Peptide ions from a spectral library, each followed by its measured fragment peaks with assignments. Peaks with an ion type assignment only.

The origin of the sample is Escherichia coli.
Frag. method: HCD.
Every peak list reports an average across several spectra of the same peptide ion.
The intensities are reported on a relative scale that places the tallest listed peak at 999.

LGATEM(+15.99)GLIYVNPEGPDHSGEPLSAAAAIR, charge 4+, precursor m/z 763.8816
430.277 90 y4
501.314 135 y5
572.352 104 y6
659.383 311 y7
725.382 82 b8-64
774.891 319 y16(2+)
839.412 78 y17(2+)
869.521 304 y9
878.936 95 y18-18(2+)
887.939 999 y18(2+)
944.960 403 y19(2+)
994.495 190 y20(2+)
1055.584 146 y11
1076.029 211 y21(2+)
1132.569 140 y22(2+)
1142.618 180 y12
1279.676 90 y13
Match probability: 99%